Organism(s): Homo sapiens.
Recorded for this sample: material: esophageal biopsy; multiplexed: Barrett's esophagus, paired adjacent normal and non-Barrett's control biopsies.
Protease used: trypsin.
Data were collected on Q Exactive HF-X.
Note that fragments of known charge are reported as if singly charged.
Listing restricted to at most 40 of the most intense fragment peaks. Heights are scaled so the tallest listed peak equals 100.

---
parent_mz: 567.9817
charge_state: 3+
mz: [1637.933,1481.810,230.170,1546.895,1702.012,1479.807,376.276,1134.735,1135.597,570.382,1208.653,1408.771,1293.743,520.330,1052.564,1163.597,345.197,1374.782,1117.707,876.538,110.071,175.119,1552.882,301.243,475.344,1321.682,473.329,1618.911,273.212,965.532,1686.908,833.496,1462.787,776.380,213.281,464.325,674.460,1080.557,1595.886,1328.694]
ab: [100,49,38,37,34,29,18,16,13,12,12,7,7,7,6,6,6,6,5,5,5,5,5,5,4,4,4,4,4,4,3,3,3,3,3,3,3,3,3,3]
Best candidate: [+229.1629]-DK[+229.1629]MC[+57.0215]SM[+15.9949]VK[+229.1629] [90%]
Modifications: a TMT 6/10/11-plex tag on the N-terminus, a TMT 6/10/11-plex tag on K2, carbamidomethylation on C4, oxidation on M6 and a TMT 6/10/11-plex tag on K8 | Precursor error: +0.0 ppm | Bond coverage: 5 of 7 | Protein: Small ribosomal subunit protein eS1 (RPS3A, P61247) | Residues: 108-115 | Species: Homo sapiens | Neutral mass: 1700.923 Da | Stretches of unproven order: K2-M3, C4-S5
What each peak is:
  230.170 cleaved tag
  376.276 y1
  1293.743 y7-CH4SO
  1052.564 a5
  1163.597 b6-CH4SO
  345.197 b1
  475.344 y2
  833.496 b3
  674.460 a2
  1080.557 b5